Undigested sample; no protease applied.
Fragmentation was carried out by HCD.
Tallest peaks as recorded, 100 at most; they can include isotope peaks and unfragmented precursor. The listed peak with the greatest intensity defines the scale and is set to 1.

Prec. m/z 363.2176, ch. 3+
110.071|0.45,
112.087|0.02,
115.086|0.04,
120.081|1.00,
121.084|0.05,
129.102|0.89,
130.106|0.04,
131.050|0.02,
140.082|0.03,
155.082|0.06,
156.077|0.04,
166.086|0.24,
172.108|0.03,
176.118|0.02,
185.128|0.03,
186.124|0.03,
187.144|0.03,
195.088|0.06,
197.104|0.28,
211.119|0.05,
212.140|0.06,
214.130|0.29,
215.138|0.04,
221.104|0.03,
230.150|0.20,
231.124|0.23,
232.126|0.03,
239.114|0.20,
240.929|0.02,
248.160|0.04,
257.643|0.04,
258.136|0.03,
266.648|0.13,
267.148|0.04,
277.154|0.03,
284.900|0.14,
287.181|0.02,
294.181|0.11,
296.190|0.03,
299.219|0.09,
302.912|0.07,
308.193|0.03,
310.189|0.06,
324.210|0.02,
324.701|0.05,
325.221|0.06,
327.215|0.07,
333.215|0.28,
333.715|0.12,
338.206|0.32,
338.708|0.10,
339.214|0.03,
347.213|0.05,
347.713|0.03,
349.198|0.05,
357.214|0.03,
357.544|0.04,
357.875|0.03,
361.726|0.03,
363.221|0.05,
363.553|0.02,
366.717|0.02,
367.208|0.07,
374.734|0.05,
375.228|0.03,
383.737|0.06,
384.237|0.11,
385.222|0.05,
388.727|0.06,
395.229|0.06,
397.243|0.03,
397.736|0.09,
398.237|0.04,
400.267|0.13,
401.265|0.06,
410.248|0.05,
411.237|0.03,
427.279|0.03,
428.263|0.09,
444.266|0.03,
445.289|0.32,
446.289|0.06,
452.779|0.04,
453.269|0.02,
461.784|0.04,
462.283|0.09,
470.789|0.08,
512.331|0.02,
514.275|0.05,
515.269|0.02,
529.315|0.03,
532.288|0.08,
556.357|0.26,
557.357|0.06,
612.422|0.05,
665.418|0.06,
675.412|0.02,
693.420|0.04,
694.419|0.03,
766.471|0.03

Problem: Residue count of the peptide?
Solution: It has 9 residues.

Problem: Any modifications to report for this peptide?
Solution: No, there is none to report.

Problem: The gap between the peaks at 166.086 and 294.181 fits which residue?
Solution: They sit 128.095 apart, and that matches lysine (K) (residue mass 128.095).

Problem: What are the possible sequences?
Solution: GRLTKHTKF
Estimated confidence: confident

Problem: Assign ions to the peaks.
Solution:
110.071  Imm-H
112.087  Imm-R-NH3
120.081  Imm-F
121.084  Imm-F isotope
166.086  y_1
187.144  internal LT-CO
197.104  b_2-NH3
211.119  internal HT-CO
212.140  internal TK-H2O
214.130  b_2
215.138  internal LT
221.104  internal HT-H2O
230.150  internal TK
239.114  internal HT
257.643  y_4-H2O²⁺
258.136  y_4-NH3²⁺
266.648  y_4²⁺
267.148  y_4²⁺ isotope
277.154  y_2-NH3
294.181  y_2
299.219  a_3
310.189  b_3-NH3
327.215  b_3
338.206  b_6-H2O²⁺
338.708  b_6-H2O²⁺ isotope
347.213  b_6²⁺
347.713  b_6²⁺ isotope
349.198  internal TKH-H2O
357.214  parent-H2O³⁺
357.544  parent-NH3³⁺
357.875  parent-NH3³⁺ isotope
363.221  parent³⁺
363.553  parent³⁺ isotope
367.208  internal TKH
388.727  b_7-H2O²⁺
395.229  y_3
397.736  b_7²⁺
398.237  b_7²⁺ isotope
400.267  a_4
410.248  b_4-H2O
411.237  b_4-NH3
428.263  b_4
452.779  b_8-H2O²⁺
453.269  b_8-NH3²⁺
461.784  b_8²⁺
514.275  y_4-H2O
532.288  y_4
556.357  b_5
557.357  b_5 isotope
665.418  a_6
675.412  b_6-H2O
693.420  b_6
694.419  b_6 isotope

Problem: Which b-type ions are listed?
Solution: b2, b3, b4, b5, b6, b7 and b8.

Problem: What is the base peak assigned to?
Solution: You are looking at Imm-F at m/z 120.081, which corresponds to the immonium ion of phenylalanine.

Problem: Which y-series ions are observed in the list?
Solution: y1, y2, y3 and y4.